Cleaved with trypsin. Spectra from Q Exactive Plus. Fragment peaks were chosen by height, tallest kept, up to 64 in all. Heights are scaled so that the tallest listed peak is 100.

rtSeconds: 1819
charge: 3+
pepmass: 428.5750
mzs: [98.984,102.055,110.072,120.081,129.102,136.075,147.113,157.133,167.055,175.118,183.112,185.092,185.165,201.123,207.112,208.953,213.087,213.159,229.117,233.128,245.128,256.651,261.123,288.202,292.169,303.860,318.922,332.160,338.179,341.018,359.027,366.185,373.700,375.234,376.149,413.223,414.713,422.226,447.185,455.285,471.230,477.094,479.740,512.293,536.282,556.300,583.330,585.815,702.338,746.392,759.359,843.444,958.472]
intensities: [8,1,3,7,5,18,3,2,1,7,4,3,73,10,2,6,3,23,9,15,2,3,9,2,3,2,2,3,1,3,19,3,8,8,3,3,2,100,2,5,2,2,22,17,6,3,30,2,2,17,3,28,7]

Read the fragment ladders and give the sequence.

Precursor (3+) at m/z 428.5750: neutral mass 1282.703 Da.

The y-ion series, read from the C-terminus, with a start of 19.018 (water plus a proton):
y1 175.118: +156.100 = R
y2 288.202: +113.084 = L/I
y3 375.234: +87.032 = S
y4 512.293: +137.059 = H
y5 583.330: +71.037 = A
y6 746.392: +163.062 = Y
y7 843.444: +97.052 = P
y8 958.472: +115.028 = D
Last y ion to MH+: 325.24 = a gap, not read here

Partial sequence: [325.24]DPYAHSLR. Leu and Ile weigh the same, so both are written L.

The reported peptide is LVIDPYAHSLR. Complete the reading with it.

325.24 = LVI (calculated 325.237)
Peptide mass: 1282.703 Da (calculated).

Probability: 99%
Assignments: imm(H) (110.072), imm(Y) (136.075), y1 (175.118), internal SL-H2O (183.112), internal DP-CO (185.092), a2 (185.165), internal SL (201.123), internal DP (213.087), b2 (213.159), internal ID (229.117), internal PY-CO (233.128), y4^2 (256.651), internal PY (261.123), y2 (288.202), y5^2 (292.169), internal PYA (332.160), internal HSL (338.179), y6^2 (373.700), y3 (375.234), internal DPY (376.149), y7-H2O^2 (413.223), y7^2 (422.226), internal DPYA (447.185), y8-NH3^2 (471.230), y8^2 (479.740), y4 (512.293), y9^2 (536.282), y5 (583.330), y10^2 (585.815), y6 (746.392), y7 (843.444), y8 (958.472)